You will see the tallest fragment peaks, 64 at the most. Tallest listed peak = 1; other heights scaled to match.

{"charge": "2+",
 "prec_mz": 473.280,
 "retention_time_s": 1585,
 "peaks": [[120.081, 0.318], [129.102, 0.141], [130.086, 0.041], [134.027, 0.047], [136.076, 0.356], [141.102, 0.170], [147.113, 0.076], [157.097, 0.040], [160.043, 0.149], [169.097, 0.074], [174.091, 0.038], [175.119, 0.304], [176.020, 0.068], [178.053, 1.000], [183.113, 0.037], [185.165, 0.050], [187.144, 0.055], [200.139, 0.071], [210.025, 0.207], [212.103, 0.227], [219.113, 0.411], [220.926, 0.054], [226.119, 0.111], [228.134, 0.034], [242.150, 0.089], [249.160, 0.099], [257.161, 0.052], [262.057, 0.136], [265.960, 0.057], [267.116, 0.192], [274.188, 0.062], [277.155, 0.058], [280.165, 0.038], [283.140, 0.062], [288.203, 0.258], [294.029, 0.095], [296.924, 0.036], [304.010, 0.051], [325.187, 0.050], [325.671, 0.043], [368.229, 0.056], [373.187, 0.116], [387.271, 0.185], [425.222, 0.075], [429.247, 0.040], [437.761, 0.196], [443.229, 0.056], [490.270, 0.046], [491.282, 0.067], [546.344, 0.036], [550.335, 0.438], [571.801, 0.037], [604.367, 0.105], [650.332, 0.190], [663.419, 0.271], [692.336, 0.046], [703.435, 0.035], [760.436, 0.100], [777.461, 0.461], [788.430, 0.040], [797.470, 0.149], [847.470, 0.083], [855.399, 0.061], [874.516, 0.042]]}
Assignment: APNIYLVR (prob. 0.99)
Mods: none
Molecular formula: C44H72N12O11
Calculated monoisotopic mass: 944.5444 Da
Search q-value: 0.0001
Protein match: Synaptophysin-like protein 1 (SYPL1, Q16563)
Organism: Homo sapiens
Measured neutral mass: 944.545 Da
Residues the ladder does not order: none
Interpreted peaks: [(175.12, "y(1)+"), (274.19, "y(2)+"), (387.27, "y(3)+"), (550.34, "y(4)+"), (663.42, "y(5)+"), (777.46, "y(6)+"), (874.52, "y(7)+"), (437.76, "y(7)++"), (169.10, "b(2)+"), (283.14, "b(3)+"), (257.16, "y(2)-NH3+"), (760.44, "y(6)-NH3+"), (429.25, "y(7)-NH3++"), (141.10, "a(2)+"), (325.19, "internal PNI"), (136.08, "imm(Y)")]

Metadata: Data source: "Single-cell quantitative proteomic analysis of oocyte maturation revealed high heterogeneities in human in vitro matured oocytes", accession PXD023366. organism=Homo sapiens. Conditions of this sample: material: oocyte (single cell); time: germinal vesicle stage; treatment: none (immature). The proteins underwent trypsin digestion. Instrument and fragmentation method: Q Exactive HF, HCD.